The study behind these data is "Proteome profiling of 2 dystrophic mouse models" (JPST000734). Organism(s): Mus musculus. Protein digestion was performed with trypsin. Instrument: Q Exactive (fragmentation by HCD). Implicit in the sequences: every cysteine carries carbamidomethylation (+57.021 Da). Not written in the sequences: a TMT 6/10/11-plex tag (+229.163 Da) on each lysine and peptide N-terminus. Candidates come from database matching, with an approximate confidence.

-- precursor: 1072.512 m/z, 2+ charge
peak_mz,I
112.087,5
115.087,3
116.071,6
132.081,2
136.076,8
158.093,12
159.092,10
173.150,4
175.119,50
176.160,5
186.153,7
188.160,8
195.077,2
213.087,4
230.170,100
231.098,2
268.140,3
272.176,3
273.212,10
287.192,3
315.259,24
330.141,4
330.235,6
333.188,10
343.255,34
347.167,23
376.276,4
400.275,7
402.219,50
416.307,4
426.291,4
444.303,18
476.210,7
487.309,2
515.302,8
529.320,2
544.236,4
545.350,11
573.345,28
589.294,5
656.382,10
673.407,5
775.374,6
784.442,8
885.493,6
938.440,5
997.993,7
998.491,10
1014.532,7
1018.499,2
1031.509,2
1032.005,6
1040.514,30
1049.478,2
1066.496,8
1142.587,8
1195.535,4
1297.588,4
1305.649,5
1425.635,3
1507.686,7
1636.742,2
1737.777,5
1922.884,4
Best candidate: LTEM(+15.99)QTEQYWIEGDR (very high, 99%)
Modifications: oxidation on M4; Molecular formula: C90[13C]4H143N22[15N]O32S; Share of listed intensity explained: 71%; Bond coverage: 11 of 14; From protein: AFG1-like ATPase (Afg1l, Q3V384); Position in protein: 463-477; Observed mass: 2143.009 Da; Order taken from the database: M4-T6, G13-D14
Annotation: imm(R-NH3) at 112.087; imm(Y) at 136.076; y1-NH3 at 158.093; imm(W) at 159.092; y1 at 175.119; int. TE-H2O at 213.087; tag ion at 230.170; int. TE at 231.098; a1 at 315.259; y3-NH3 at 330.141; b1 at 343.255; y3 at 347.167; a2 at 416.307; b2-H2O at 426.291; b2 at 444.303; y4 at 476.210; a3 at 545.350; b3 at 573.345; y5 at 589.294; b4-CH4SO at 656.382; y6 at 775.374; b5-CH4SO at 784.442; b6-CH4SO at 885.493; y7 at 938.440; b7-CH4SO at 1014.532; precursor-CH4SO(2+) at 1040.514; y8-NH3 at 1049.478; y8 at 1066.496; b8-CH4SO at 1142.587; y9 at 1195.535; b9-CH4SO at 1305.649; y12-CH4SO at 1507.686; y14-CH4SO at 1737.777